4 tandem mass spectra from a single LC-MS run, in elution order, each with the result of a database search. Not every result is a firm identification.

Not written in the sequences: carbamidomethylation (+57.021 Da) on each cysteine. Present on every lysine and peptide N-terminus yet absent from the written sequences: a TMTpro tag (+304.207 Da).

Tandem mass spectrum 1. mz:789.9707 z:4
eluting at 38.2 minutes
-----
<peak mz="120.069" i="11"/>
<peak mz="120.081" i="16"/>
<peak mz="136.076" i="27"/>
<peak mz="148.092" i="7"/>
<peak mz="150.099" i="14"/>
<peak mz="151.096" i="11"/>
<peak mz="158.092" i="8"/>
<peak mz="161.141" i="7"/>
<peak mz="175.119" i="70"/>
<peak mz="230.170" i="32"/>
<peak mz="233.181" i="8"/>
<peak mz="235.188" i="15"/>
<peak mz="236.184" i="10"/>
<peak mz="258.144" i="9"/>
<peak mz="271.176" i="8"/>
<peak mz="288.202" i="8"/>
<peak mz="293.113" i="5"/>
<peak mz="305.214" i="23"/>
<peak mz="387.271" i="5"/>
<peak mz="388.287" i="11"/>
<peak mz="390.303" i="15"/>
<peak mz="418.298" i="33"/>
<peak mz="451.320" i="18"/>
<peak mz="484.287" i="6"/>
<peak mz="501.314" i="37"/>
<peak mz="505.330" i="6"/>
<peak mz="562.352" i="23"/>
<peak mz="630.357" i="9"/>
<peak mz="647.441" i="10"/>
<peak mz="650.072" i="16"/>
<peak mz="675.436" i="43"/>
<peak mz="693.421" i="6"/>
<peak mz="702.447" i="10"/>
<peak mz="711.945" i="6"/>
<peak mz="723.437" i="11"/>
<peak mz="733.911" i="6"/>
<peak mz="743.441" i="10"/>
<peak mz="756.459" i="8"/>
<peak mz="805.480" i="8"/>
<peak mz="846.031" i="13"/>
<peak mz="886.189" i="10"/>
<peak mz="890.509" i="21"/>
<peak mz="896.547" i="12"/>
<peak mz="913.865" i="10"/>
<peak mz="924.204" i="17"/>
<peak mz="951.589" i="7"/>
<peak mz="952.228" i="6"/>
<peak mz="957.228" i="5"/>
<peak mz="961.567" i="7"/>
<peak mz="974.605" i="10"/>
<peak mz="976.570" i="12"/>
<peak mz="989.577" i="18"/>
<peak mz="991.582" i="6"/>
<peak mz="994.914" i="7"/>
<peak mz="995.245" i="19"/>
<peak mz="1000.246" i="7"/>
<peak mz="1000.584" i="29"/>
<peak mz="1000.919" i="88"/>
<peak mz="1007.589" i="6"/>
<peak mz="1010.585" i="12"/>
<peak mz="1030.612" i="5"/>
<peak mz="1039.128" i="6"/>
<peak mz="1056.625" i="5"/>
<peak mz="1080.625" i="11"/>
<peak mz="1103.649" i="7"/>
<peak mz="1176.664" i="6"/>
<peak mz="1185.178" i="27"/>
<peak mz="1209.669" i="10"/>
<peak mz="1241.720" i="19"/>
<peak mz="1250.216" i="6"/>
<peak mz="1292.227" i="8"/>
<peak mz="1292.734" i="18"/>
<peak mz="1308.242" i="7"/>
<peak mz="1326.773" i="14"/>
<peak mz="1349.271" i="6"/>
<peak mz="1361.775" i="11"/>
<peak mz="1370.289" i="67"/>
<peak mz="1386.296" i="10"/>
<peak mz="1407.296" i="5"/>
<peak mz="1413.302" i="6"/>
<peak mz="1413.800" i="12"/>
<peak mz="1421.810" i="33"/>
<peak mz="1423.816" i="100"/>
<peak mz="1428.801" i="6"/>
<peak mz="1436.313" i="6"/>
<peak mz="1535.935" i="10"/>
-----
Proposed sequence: ISGLIYEETRGVLKVFLENVIR
Match confidence: 99%
Precursor mass error: -1.0 ppm
Bond coverage: 17 of 21
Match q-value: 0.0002
Peaks accounted for: {"120.081": "imm(F)", "136.076": "imm(Y)", "158.092": "y1-17", "175.119": "y1", "258.144": "internal-SGL", "271.176": "y2-17", "288.202": "y2", "293.113": "internal-YE", "305.214": "tag ion", "387.271": "y3", "390.303": "a1", "418.298": "b1", "484.287": "y4-17", "501.314": "y4", "505.330": "b2", "562.352": "b3", "630.357": "y5", "647.441": "a4", "650.072": "y14^3", "675.436": "b4", "723.437": "b14^3", "733.911": "b10^2", "743.441": "y6", "756.459": "b15^3", "805.480": "b16^3", "846.031": "y12^2", "886.189": "b18^3", "890.509": "y7", "913.865": "y21^3", "924.204": "b19^3", "951.589": "b6", "957.228": "b20^3", "974.605": "y14^2", "989.577": "y8", "994.914": "b21^3", "995.245": "b21^3 13C", "1030.612": "y15-17^2", "1039.128": "y15^2", "1080.625": "b7", "1103.649": "y16^2", "1176.664": "y17-17^2", "1185.178": "y17^2", "1209.669": "b8", "1241.720": "y18^2", "1326.773": "y20^2", "1361.775": "y21-17^2", "1370.289": "y21^2"}

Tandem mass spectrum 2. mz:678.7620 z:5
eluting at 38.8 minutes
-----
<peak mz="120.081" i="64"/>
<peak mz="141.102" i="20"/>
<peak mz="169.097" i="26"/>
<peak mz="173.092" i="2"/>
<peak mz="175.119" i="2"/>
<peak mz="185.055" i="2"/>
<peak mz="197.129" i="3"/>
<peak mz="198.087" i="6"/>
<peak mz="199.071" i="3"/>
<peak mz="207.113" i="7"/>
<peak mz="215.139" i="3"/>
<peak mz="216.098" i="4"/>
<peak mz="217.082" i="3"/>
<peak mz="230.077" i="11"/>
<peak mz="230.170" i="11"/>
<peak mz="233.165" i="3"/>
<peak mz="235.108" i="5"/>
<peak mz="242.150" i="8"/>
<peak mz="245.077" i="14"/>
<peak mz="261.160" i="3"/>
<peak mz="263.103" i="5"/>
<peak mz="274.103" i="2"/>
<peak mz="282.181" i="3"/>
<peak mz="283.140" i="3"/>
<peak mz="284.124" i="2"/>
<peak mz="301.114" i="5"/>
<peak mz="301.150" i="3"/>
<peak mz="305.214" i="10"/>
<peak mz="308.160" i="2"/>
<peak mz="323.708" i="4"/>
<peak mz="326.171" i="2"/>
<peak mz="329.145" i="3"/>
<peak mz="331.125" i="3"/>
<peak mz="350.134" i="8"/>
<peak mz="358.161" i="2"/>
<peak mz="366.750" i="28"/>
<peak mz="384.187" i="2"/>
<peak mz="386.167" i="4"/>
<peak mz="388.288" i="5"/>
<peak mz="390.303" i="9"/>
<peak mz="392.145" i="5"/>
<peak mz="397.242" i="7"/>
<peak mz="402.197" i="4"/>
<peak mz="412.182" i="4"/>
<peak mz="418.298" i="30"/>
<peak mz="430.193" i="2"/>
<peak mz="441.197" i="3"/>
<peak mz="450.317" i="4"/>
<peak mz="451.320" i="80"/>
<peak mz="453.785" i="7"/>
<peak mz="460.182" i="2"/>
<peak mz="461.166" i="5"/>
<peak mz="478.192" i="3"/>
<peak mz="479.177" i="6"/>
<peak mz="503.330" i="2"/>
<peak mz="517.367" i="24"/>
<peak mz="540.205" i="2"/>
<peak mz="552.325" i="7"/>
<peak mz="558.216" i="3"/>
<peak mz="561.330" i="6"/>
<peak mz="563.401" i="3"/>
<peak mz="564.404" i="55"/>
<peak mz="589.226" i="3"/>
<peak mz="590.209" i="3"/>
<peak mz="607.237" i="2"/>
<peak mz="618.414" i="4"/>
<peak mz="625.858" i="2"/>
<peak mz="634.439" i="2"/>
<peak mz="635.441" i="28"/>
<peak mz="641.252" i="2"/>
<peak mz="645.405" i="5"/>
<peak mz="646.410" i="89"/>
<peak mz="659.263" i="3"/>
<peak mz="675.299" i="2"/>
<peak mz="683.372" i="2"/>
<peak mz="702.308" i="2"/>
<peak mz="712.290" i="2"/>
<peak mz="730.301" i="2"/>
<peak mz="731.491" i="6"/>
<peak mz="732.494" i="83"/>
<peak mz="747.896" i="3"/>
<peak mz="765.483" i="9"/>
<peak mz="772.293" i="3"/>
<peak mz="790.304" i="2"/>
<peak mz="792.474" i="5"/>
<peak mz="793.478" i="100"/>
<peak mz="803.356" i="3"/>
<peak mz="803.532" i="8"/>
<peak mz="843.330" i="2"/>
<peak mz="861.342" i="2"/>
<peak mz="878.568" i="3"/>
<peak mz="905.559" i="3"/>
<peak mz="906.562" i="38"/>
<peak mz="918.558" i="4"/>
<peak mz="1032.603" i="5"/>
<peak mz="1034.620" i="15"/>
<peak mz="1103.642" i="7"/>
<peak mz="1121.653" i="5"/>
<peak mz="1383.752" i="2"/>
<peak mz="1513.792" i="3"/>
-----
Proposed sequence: IVEFLQSFDEITAMTGDGVNDAPALK
Match confidence: 99%
Precursor mass error: +0.4 ppm
Bond coverage: 15 of 25
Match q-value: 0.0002
Protein: Sarcoplasmic/endoplasmic reticulum calcium ATPase 2 (Atp2a2, O55143)
Position in protein: 686-711
Organism: Mus musculus
Peaks accounted for: {"120.081": "imm(F)", "141.102": "internal-AP-28", "169.097": "internal-AP", "173.092": "internal-TA", "197.129": "internal-IT-18", "198.087": "internal-QS-18", "207.113": "internal-SF-28", "215.139": "internal-IT", "216.098": "internal-QS", "217.082": "internal-DE-28", "230.077": "internal-ND", "233.165": "internal-FL-28", "235.108": "internal-SF", "242.150": "internal-LQ", "245.077": "internal-DE", "261.160": "internal-FL", "263.103": "internal-FD", "274.103": "internal-TGD", "282.181": "internal-PAL", "284.124": "internal-DAP", "301.114": "internal-NDA", "305.214": "tag ion", "329.145": "internal-VND", "331.125": "internal-TGDG", "350.134": "internal-SFD", "358.161": "internal-DEI", "366.750": "y4^2", "386.167": "internal-DGVN", "390.303": "a1", "392.145": "internal-FDE", "418.298": "b1", "451.320": "y1", "478.192": "internal-QSFD", "479.177": "internal-SFDE", "517.367": "b2", "564.404": "y2", "618.414": "a3", "635.441": "y3", "646.410": "b3", "732.494": "y4", "765.483": "a4", "793.478": "b4", "803.532": "y5", "878.568": "a5", "906.562": "b5", "918.558": "y6", "1032.603": "y7", "1034.620": "b6", "1103.642": "b7-18", "1121.653": "b7", "1383.752": "b9"}

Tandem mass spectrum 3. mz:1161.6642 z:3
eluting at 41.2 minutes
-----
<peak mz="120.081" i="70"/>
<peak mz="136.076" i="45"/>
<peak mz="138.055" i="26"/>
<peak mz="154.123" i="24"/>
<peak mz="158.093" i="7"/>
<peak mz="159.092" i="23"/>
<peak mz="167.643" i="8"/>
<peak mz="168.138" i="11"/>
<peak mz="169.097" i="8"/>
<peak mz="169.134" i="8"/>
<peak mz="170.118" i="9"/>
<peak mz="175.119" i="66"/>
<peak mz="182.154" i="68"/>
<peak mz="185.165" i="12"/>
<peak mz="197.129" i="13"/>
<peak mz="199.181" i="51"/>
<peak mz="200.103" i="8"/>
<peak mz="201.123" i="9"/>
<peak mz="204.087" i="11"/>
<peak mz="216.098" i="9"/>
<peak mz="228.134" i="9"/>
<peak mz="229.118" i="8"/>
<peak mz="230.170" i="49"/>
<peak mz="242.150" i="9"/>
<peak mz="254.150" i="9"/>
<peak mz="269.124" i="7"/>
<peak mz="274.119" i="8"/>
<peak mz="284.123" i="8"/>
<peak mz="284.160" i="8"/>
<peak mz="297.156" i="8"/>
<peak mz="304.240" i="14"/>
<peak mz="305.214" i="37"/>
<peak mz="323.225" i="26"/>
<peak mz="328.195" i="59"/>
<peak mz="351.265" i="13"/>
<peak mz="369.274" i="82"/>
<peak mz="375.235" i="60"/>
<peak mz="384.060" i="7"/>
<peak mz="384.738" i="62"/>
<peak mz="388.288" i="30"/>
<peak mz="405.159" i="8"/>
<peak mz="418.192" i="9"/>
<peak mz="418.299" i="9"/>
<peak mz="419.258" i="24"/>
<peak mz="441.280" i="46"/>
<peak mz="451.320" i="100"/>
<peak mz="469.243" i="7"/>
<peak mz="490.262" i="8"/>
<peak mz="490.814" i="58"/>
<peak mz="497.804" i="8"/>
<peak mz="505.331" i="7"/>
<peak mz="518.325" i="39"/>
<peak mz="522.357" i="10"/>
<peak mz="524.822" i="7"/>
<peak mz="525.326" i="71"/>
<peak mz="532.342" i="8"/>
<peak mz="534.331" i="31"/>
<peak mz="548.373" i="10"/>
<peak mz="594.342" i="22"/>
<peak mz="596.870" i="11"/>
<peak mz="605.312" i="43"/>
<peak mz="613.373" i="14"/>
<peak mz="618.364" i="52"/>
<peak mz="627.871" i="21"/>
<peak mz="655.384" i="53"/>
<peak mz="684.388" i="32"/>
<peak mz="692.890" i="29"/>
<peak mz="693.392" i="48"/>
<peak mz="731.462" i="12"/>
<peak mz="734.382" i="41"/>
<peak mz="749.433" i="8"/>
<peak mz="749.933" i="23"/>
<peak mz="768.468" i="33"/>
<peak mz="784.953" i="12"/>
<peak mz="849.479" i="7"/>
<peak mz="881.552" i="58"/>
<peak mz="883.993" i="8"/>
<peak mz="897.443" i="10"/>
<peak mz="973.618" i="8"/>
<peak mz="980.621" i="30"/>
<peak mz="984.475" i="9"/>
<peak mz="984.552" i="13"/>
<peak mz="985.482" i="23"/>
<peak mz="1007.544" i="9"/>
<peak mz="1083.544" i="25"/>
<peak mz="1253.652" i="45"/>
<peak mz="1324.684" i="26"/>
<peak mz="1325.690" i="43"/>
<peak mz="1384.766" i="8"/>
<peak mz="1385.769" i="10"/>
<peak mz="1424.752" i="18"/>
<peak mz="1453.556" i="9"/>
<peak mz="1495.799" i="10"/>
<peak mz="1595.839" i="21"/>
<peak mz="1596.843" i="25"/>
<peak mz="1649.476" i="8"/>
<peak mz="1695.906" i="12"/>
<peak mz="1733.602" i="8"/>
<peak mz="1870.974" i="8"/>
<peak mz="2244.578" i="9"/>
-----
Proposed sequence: STGGAPTFNVTVTM[Oxidation]TAKTLVLLM[Oxidation]GK
Match confidence: 30%
Peaks accounted for: {"120.081": "imm(F)", "216.098": "internal-TGG", "328.195": "y3^2", "384.738": "y4^2", "441.280": "y5^2", "451.320": "y1", "490.814": "y6^2", "655.384": "y3", "768.468": "y4", "881.552": "y5", "980.621": "y6"}

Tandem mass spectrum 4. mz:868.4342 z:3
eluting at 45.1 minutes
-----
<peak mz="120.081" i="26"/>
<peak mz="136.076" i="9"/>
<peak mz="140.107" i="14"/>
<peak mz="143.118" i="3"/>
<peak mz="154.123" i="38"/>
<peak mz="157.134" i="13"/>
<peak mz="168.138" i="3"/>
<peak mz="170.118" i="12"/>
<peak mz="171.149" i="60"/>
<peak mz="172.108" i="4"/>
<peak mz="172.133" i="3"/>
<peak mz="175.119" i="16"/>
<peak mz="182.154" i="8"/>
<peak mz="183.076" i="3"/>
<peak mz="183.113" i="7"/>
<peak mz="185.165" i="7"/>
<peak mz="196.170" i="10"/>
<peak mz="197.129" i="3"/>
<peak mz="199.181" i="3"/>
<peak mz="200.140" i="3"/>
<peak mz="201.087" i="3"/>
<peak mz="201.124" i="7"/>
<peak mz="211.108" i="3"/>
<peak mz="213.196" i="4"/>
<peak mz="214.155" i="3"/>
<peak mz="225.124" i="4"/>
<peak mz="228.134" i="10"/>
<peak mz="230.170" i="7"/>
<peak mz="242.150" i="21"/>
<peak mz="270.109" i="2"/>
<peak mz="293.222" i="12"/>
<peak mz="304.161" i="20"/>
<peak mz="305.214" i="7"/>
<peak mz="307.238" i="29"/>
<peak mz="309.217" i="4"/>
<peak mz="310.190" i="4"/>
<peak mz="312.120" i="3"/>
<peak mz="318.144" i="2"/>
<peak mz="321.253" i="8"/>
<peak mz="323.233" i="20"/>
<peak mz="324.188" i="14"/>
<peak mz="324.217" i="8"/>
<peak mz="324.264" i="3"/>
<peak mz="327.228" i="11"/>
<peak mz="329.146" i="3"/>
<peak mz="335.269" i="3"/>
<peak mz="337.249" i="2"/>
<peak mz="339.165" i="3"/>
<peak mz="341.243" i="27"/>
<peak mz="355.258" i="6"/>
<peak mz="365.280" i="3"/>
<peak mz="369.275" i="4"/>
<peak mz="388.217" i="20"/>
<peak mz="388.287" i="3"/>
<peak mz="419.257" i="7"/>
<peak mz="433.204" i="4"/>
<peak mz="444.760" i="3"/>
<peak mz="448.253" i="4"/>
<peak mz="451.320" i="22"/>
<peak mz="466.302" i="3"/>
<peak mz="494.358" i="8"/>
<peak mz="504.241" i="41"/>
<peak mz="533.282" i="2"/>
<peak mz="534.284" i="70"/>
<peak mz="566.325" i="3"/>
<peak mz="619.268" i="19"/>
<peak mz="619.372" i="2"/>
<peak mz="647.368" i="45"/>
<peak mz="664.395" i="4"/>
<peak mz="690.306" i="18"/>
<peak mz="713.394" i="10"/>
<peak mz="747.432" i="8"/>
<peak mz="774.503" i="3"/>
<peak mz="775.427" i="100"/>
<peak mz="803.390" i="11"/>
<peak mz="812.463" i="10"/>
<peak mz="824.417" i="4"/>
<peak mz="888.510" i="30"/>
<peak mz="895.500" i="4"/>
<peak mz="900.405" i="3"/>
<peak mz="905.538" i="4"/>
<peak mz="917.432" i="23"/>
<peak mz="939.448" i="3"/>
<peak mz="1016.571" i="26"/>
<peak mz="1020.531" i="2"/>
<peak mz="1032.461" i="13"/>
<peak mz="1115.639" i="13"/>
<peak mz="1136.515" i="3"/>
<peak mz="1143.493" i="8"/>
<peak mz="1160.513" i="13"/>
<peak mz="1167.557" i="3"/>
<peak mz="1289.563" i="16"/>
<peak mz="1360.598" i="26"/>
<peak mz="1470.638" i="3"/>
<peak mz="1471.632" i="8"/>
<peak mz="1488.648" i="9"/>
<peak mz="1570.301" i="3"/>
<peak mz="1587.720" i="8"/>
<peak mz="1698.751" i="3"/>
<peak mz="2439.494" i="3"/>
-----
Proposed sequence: NDLQLQVQAEQDNLADAEER
Match confidence: 99%
Precursor mass error: +0.5 ppm
Bond coverage: 19 of 19
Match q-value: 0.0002
Protein: Myosin-7 (Myh7, Q91Z83)
Position in protein: 885-904
Organism: Mus musculus
Peaks accounted for: {"175.119": "y1", "183.076": "internal-AE-18", "200.140": "internal-QV-28", "201.087": "internal-AE", "214.155": "internal-LQ-28", "228.134": "internal-QV", "242.150": "internal-LQ", "304.161": "y2", "305.214": "tag ion", "329.146": "internal-QAE", "419.257": "b1", "433.204": "y3", "504.241": "y4", "534.284": "b2", "619.268": "y5", "619.372": "a3", "647.368": "b3", "690.306": "y6", "747.432": "a4", "775.427": "b4", "803.390": "y7", "888.510": "b5", "900.405": "y8-17", "917.432": "y8", "1016.571": "b6", "1032.461": "y9", "1115.639": "b7", "1143.493": "y10-17", "1160.513": "y10", "1289.563": "y11", "1360.598": "y12", "1470.638": "y13-18", "1471.632": "y13-17", "1488.648": "y13", "1587.720": "y14", "1698.751": "y15-17"}

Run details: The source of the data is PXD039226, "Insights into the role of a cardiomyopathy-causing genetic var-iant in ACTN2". The sample was prepared from Mus musculus. Protease used: trypsin. Instrument = Q Exactive HF.